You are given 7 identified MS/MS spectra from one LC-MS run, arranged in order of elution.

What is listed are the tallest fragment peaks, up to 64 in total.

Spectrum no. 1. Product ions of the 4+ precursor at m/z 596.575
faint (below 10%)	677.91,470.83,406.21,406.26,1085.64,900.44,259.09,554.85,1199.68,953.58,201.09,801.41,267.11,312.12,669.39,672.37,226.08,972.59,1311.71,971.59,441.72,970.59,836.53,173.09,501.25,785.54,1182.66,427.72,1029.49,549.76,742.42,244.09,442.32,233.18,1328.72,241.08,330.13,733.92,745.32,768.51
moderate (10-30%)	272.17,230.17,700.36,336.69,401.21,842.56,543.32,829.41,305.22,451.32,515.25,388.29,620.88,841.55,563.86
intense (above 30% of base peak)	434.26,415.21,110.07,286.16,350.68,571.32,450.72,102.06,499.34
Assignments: imm. E (102.06), imm. H (110.07), int EA-CO (173.09), int EA (201.09), int EN-H2O (226.08), int EE-H2O (241.08), int EN (244.09), int EE (259.09), int HE (267.11), b2++ (286.16), intact tag (305.22), int EEA-H2O (312.12), int EEA (330.13), b3++ (350.68), b4++ (415.21), b1 (434.26), b5-H2O++ (441.72), y2++ (442.32), b5++ (450.72), y1 (451.32), y3++ (470.83), y4++ (499.34), b6++ (515.25), a2 (543.32), y5-H2O++ (554.85), y5++ (563.86), b2 (571.32), y6++ (620.88), y7-NH3++ (669.39), a3 (672.37), y7++ (677.91), b3 (700.36), y8-NH3++ (733.92), y8++ (742.42), a4 (801.41), b4 (829.41), b5 (900.44), b6 (1029.49)
Candidate: (tmtpro)-EHEEAENNEGGK(tmtpro)K(tmtpro)
How sure: secure
Monoisotopic mass: 2382.2597 Da; Species: Mus musculus; Neutral mass: 2382.271 Da

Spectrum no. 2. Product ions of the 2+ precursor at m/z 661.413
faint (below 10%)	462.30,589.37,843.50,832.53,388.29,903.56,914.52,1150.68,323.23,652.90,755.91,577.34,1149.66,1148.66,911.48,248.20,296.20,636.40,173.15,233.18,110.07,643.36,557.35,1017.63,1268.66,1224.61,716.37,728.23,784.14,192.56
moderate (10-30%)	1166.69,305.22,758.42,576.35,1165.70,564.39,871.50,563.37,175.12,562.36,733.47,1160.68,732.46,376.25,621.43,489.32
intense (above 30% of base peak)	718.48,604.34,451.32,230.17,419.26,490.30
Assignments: intact tag (305.22), b1 (419.26), y1 (451.32), a2 (462.30), b2 (490.30), a3 (576.35), b3 (604.34), y3 (621.43), prec-NH3++ (652.90), y4 (718.48), b5 (758.42), y5 (832.53), b6 (871.50), y6 (903.56)
Candidate: (tmtpro)-NANPGIK(tmtpro)
How sure: secure
Monoisotopic mass: 1320.8011 Da; Species: Mus musculus; Neutral mass: 1320.811 Da

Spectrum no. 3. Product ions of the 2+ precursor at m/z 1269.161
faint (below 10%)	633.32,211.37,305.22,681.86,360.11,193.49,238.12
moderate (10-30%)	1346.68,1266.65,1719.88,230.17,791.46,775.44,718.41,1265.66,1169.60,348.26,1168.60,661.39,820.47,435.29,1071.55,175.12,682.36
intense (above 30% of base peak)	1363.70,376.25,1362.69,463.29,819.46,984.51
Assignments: y1 (175.12), intact tag (305.22), a1 (348.26), b1 (376.25), a2 (435.29), b2 (463.29), y14++ (633.32), b4 (661.39), y15++ (681.86), y15++ 13C (682.36), b5 (718.41), a6 (791.46), b6 (819.46), y11 (984.51), y12 (1071.55), y13 (1168.60), y13 13C (1169.60), y14 (1265.66), y14 13C (1266.65), y15 (1362.69), y15 13C (1363.70)
Candidate: (tmtpro)-ASPTGTPGTTPPPSPGGGVGGAAWR
How sure: probable
Monoisotopic mass: 2536.2995 Da; Species: Mus musculus; Neutral mass: 2536.307 Da

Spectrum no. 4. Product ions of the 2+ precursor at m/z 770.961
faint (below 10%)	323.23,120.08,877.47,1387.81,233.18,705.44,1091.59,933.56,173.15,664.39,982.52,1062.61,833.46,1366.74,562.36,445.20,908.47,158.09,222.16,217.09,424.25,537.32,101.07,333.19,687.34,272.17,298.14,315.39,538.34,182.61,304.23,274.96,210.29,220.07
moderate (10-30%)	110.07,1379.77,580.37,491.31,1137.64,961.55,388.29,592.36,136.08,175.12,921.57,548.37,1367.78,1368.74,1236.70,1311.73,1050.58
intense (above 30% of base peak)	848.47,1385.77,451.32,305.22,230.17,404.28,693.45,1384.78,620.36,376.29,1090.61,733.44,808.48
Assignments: int SE (217.09), intact tag (305.22), a1 (376.29), b1 (404.28), int SELD (445.20), y1 (451.32), b2 (491.31), y2-H2O (562.36), y2 (580.37), a3 (592.36), b3 (620.36), y3 (693.45), b4 (733.44), y4 (808.48), b5 (848.47), y5 (921.57), a6 (933.56), b6 (961.55), a7 (1062.61), b7 (1090.61), y7 (1137.64)
Candidate: (tmtpro)-VSELDLEK(tmtpro)
How sure: secure
Monoisotopic mass: 1539.9005 Da; Species: Mus musculus; Neutral mass: 1539.907 Da

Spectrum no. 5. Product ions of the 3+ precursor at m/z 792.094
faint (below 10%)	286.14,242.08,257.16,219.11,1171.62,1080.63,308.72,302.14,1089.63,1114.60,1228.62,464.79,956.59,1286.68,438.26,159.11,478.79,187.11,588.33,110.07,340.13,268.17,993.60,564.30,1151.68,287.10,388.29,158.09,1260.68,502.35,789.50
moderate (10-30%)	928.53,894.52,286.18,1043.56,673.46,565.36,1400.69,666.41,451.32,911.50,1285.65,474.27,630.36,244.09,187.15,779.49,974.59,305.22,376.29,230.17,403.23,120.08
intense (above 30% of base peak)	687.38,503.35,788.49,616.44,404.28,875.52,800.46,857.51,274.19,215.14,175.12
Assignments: y1-NH3 (158.09), int SV-CO (159.11), y1 (175.12), int SV (187.11), int DQ (244.09), y2-NH3 (257.16), y2 (274.19), int LGD (286.14), int DGGG (287.10), int DSV (302.14), intact tag (305.22), a1 (376.29), y3 (403.23), b1 (404.28), y4 (474.27), b2 (503.35), b3 (616.44), y6 (630.36), b4 (673.46), y7 (687.38), b5 (788.49), y8 (800.46), b6-H2O (857.51), b6 (875.52), y9-NH3 (911.50), y9 (928.53), b7-H2O (956.59), b7 (974.59), y10 (1043.56), y11 (1114.60), y12 (1171.62), y13 (1228.62), b11 (1260.68), y14 (1285.65), y15 (1400.69)
Candidate: (tmtpro)-VVLGDSVDGGGADQLGGVAEVR
How sure: secure
Monoisotopic mass: 2373.2461 Da; Species: Mus musculus; Neutral mass: 2373.260 Da

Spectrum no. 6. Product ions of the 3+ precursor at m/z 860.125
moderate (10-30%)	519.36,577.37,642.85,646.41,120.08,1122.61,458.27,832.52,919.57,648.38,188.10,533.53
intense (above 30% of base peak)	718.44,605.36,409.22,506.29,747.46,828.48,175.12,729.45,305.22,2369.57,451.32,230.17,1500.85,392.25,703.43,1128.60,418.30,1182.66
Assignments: imm. F (120.08), y1 (175.12), intact tag (305.22), b1 (392.25), y3 (409.22), b2 (506.29), b3 (605.36), b4 (718.44)
Candidate: (tmtpro)-SNVLLSFDDTPEK(tmtpro)DSFR
How sure: probable
Monoisotopic mass: 2577.3572 Da; Species: Mus musculus; Neutral mass: 2577.353 Da

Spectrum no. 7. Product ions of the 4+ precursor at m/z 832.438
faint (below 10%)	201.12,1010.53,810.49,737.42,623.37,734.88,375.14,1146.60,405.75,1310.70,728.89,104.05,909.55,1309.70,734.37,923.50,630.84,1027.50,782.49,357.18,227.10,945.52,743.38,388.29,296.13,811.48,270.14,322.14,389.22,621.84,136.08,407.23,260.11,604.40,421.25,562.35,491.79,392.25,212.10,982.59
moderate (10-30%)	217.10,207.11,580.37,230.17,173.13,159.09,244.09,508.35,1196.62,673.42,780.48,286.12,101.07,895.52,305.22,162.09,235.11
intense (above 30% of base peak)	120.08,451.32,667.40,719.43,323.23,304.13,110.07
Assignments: imm. Q (101.07), imm. M (104.05), imm. H (110.07), imm. F (120.08), imm. W (159.09), int TAP (270.14), intact tag (305.22), int LQD (357.18), int QDM (375.14), y1 (451.32), y2-H2O (562.35), y2 (580.37), y3 (667.40), y4 (780.48), y5 (895.52), y6 (1010.53), y7 (1196.62), y8 (1309.70), y8 13C (1310.70)
Candidate: (tmtpro)-FSSLQDMQTAPSLAHVLWDDLSEK(tmtpro)
How sure: probable
Monoisotopic mass: 3325.7150 Da; Species: Mus musculus; Neutral mass: 3325.723 Da

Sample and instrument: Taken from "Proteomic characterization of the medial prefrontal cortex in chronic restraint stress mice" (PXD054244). The specimen is from Mus musculus. Proteolysis: trypsin. The spectra were recorded on Orbitrap Fusion Lumos.